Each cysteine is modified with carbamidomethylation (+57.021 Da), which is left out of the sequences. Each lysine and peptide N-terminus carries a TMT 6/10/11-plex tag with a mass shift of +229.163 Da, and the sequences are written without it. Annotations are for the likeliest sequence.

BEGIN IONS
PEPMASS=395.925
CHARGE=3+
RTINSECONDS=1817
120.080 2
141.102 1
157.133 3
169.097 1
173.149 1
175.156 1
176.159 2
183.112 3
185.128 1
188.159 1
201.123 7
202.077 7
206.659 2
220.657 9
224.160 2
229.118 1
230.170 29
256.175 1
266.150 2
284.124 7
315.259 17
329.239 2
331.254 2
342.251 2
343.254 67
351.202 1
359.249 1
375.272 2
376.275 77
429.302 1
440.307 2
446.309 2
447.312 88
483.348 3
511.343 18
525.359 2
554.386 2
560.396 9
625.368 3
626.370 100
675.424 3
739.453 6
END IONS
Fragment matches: internal PA-CO at 141.102; internal LA-CO at 157.133; internal PA at 169.097; internal LA at 185.128; internal DL-CO at 201.123; y2++ at 224.160; internal DL at 229.118; intact tag at 230.170; internal PAD at 284.124; a1 at 315.259; b1 at 343.254; y1-NH3 at 359.249; y1 at 376.275; y2-H2O at 429.302; b2 at 440.307; y2 at 447.312; a3 at 483.348; b3 at 511.343; y3 at 560.396; b4 at 626.370; y4 at 675.424; b5 at 739.453
Leading candidate: IPADLAK
Est. probability: 0.99
Modifications: only the fixed ones
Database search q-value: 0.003

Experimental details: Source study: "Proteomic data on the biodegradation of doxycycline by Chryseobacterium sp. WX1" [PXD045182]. The sample originates from Chryseobacterium sp. P567. Conditions of this sample: strain: WX1; material: cells; time: 24 h; medium: doxycycline degradation medium. Proteins were subjected to digestion with trypsin. For these measurements the instrument was Orbitrap Exploris 480 and fragmentation was done by HCD.